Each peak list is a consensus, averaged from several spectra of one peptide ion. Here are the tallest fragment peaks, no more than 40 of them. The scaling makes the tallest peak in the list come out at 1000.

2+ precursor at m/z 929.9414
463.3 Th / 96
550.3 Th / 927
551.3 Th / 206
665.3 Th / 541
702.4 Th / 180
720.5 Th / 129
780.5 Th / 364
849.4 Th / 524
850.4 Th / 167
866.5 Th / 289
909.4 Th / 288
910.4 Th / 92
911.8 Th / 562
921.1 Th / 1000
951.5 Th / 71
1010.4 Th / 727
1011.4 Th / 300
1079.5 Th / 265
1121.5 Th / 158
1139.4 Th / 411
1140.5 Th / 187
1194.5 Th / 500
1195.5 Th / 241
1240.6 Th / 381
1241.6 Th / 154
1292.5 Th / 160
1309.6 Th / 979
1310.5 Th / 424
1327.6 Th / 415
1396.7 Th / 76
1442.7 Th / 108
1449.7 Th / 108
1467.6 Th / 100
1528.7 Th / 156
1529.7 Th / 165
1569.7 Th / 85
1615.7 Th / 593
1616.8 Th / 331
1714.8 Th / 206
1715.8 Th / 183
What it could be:
1) [iTRAQ4plex]-VSSNSTETEDDSATK[iTRAQ4plex] [very strong]
Mods: an iTRAQ 4-plex tag on the N-terminus and an iTRAQ 4-plex tag on K15 | Calculated monoisotopic mass: 1857.8683 Da | Explained intensity: 88% | Bond coverage: 12 of 14
Assigned peaks:
y3	463.3
y4	550.3
y4 iso1	551.3
y5	665.3
b6-H2O	702.4
b6	720.5
y6	780.5
b7	849.4
b7 iso1	850.4
y7	909.4
y7 iso1	910.4
precursor-H2O^2+	921.1
y8	1010.4
y8 iso1	1011.4
b9	1079.5
y9-H2O	1121.5
y9	1139.4
y9 iso1	1140.5
b10	1194.5
b10 iso1	1195.5
y10	1240.6
y10 iso1	1241.6
b11-NH3	1292.5
b11	1309.6
b11 iso1	1310.5
y11	1327.6
b12	1396.7
b13-H2O	1449.7
b13	1467.6
y13	1528.7
y13 iso1	1529.7
y14	1615.7
y14 iso1	1616.8

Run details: The specimen is from Arabidopsis thaliana. Precursors were fragmented using CID. MS2 resolution: low (0.5 m/z tolerance).